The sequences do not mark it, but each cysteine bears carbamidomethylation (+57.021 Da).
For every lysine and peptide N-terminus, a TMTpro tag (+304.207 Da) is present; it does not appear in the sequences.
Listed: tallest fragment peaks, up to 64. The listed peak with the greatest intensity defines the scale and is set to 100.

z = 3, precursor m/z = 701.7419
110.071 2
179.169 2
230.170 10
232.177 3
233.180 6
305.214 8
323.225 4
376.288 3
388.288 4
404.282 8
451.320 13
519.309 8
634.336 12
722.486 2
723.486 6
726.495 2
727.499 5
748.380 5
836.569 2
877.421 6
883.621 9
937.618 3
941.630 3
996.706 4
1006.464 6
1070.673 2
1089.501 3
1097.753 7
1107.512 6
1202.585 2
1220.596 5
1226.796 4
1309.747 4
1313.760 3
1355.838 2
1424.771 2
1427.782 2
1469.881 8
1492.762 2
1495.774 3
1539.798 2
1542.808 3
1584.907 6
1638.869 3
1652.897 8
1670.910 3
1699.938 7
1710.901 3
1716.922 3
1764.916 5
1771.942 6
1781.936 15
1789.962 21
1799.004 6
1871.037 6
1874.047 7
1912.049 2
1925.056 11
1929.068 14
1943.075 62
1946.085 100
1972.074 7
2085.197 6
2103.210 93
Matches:
1. VDDNEETIKK 99%
Mods: only the fixed ones
Molecular formula: C73[13C]21H158N16[15N]6O30
Monoisotopic mass: 2102.2041 Da
Error: -0.1 ppm
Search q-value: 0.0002
Order taken from the database: none
Peak identities: 305.214 is cleaved tag | 376.288 is a1 | 404.282 is b1 | 451.320 is y1 | 519.309 is b2 | 634.336 is b3 | 748.380 is b4 | 877.421 is b5 | 883.621 is y2 | 996.706 is y3 | 1006.464 is b6 | 1089.501 is b7-H2O | 1097.753 is y4 | 1107.512 is b7 | 1202.585 is b8-H2O | 1220.596 is b8 | 1226.796 is y5 | 1355.838 is y6 | 1469.881 is y7 | 1584.907 is y8 | 1652.897 is b9 | 1699.938 is y9 | 2103.210 is prec

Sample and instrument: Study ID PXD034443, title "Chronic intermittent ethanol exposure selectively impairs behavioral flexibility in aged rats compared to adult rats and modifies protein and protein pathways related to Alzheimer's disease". The material is from Rattus norvegicus. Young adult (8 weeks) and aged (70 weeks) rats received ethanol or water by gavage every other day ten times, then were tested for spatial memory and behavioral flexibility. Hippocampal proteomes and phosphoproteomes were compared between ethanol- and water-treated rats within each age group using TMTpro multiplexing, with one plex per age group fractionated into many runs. The sample: material: hippocampus; time: aged (70 weeks old at start); tmt mix: ethanol gavage and water gavage rats; fraction: 20. The proteins were cleaved with trypsin. Measurements were performed with Q Exactive HF as the instrument.